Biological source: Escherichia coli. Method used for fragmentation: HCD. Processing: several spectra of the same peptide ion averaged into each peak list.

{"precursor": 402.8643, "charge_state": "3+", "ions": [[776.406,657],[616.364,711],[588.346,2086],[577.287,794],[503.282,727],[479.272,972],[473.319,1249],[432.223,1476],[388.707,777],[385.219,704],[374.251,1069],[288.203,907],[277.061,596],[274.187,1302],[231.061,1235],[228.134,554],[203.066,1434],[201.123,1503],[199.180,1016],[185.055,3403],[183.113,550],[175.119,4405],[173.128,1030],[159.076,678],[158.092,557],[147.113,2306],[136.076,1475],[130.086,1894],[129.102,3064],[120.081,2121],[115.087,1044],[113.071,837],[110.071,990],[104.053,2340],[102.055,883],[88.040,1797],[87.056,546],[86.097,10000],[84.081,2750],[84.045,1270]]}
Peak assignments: 84.081 -> K-NH3 immonium; 86.097 -> L/I immonium; 88.040 -> a1; 104.053 -> M immonium; 129.102 -> y1-H2O; 130.086 -> y1-NH3; 147.113 -> y1; 173.128 -> internal LS-CO; 183.113 -> internal LS-H2O; 201.123 -> internal LS; 203.066 -> a2; 231.061 -> b2; 374.251 -> y3; 388.707 -> y7(2+); 432.223 -> y8(2+); 473.319 -> y4; 588.346 -> y5; 776.406 -> y7
Proposed peptide: DDLSGMDVARK
Estimated probability: 99%
Mods: none; Elemental formula: C48H83N15O19S; Explained intensity: 58%; Protein match: Bifunctional aspartokinase/homoserine dehydrogenase 1 (thrA, P00561); Species: Escherichia coli; Residues whose order the peaks leave open: G5-M6, A9-R10